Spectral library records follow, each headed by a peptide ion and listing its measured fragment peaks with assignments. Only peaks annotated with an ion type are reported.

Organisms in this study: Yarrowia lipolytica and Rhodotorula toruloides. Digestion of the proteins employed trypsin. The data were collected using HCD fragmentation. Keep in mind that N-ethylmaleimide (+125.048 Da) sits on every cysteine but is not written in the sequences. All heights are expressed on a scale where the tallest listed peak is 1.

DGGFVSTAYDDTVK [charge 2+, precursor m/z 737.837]
120.08=0.343 = imm. F
129.10=0.118 = y1-H2O
136.07=0.329 = imm. Y
147.11=0.153 = y1
230.08=0.270 = b3
349.15=0.292 = a4
377.14=0.414 = b4
740.34=0.149 = y6
811.39=0.136 = y7
912.43=0.275 = y8
999.46=1.000 = y9
1098.53=0.395 = y10
Assignment confidence: secure

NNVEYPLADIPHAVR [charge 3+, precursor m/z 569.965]
136.07=0.072 = imm. Y
175.12=0.061 = y1
183.15=0.148 = int. PL-CO
186.12=0.034 = int. NV-CO
201.10=0.047 = a2
201.12=0.052 = int. VE-CO
211.14=0.102 = int. PL
212.07=0.174 = b2-NH3
214.12=0.031 = int. NV
229.09=0.489 = b2
229.12=0.088 = int. VE
233.13=0.030 = int. YP-CO
261.12=0.038 = int. YP
265.12=0.085 = int. EY-CO
274.19=0.025 = y2
282.18=0.053 = int. PLA
290.17=0.104 = y5 2+
293.11=0.033 = int. EY
311.13=0.088 = b3-NH3
328.16=0.227 = b3
343.16=0.026 = int. NVE
345.22=0.045 = y3
346.71=0.037 = y6 2+
397.21=0.220 = int. PLAD
439.75=0.041 = y8 2+
440.18=0.069 = b4-NH3
457.20=0.065 = b4
496.29=0.046 = y9 2+
510.29=0.095 = int. PLADI
544.81=1.000 = y10 2+
564.29=0.035 = p-NH3 3+
579.34=0.715 = y5
603.24=0.026 = b5-NH3
620.27=0.026 = b5
626.35=0.378 = y11 2+
681.86=0.073 = y12-H2O 2+
690.87=0.040 = y12 2+
692.42=0.194 = y6
740.40=0.033 = y13 2+
807.45=0.250 = y7
878.48=0.423 = y8
991.57=0.198 = y9
1088.62=0.282 = y10
Assignment confidence: secure

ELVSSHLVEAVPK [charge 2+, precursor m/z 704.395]
110.07=0.049 = imm. H
129.10=0.097 = y1-H2O
147.11=0.073 = y1
197.13=0.028 = int. VP
215.14=0.162 = a2
225.12=0.033 = b2-H2O
226.16=0.115 = y2-H2O
243.13=0.218 = b2
244.17=1.000 = y2
324.19=0.031 = b3-H2O
342.20=0.049 = b3
343.23=0.055 = y3
411.22=0.021 = b4-H2O
414.27=0.051 = y4
425.21=0.022 = int. SSHL
446.77=0.052 = y8 2+
490.28=0.033 = y9 2+
533.28=0.030 = b10 2+
533.80=0.137 = y10 2+
543.31=0.039 = y5
583.33=0.193 = y11 2+
625.33=0.026 = a6
635.31=0.062 = b6-H2O
639.87=0.063 = y12 2+
642.38=0.057 = y6
653.33=0.084 = b6
695.39=0.394 = p-H2O 2+
738.41=0.027 = a7
748.40=0.042 = b7-H2O
755.47=0.083 = y7
766.41=0.139 = b7
847.47=0.050 = b8-H2O
865.48=0.123 = b8
892.53=0.090 = y8
976.51=0.049 = b9-H2O
979.56=0.078 = y9
994.52=0.161 = b9
1047.55=0.118 = b10-H2O
1065.56=0.378 = b10
1066.59=0.254 = y10
1136.63=0.045 = a11
1146.61=0.140 = b11-H2O
1164.63=0.502 = b11
1165.66=0.101 = y11
Assignment confidence: secure

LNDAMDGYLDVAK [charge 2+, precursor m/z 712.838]
129.10=0.049 = y1-H2O
130.09=0.041 = y1-NH3
136.08=0.049 = imm. Y
147.11=0.090 = y1
200.14=0.090 = a2
211.11=0.169 = b2-NH3
218.15=0.164 = y2
228.13=0.372 = b2
230.08=0.156 = int. ND
301.11=0.210 = int. NDA
317.22=0.127 = y3
326.13=0.087 = b3-NH3
336.12=0.034 = int. DGY
343.16=0.623 = b3
386.20=0.070 = a4
396.19=0.039 = b4-H2O
397.17=0.176 = b4-NH3
414.20=0.209 = b4
432.15=0.048 = int. NDAM
432.25=0.184 = y4
449.20=0.060 = int. DGYL
528.21=0.034 = b5-NH3
545.24=0.044 = b5
545.33=0.196 = y5
660.26=0.048 = b6
708.39=0.103 = y6
765.41=0.540 = y7
880.44=1.000 = y8
993.47=0.037 = y9-H2O
1011.48=0.990 = y9
1082.52=0.490 = y10
1179.52=0.049 = y11-H2O
1197.54=0.861 = y11
1207.54=0.039 = b11
1311.59=0.226 = y12
Assignment confidence: secure

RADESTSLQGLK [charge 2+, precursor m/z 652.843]
129.10=0.308 = y1-H2O
130.09=0.303 = y1-NH3
147.11=0.445 = y1
260.20=0.104 = y2
299.17=0.076 = int. LQG
317.22=0.421 = y3
343.17=0.294 = b3
428.25=0.159 = y4-NH3
445.28=0.146 = y4
472.22=0.119 = b4
523.25=0.225 = b10 2+
643.84=0.207 = p-H2O 2+
644.33=0.611 = p-NH3 2+
729.32=0.149 = b7-H2O
747.33=0.324 = b7
832.42=0.291 = a8
843.40=0.098 = b8-NH3
860.41=0.419 = b8
962.52=0.237 = y9
988.47=0.463 = b9
1017.50=0.187 = a10
1045.49=1.000 = b10
1130.59=0.428 = y11-H2O
1158.58=0.495 = b11
Assignment confidence: secure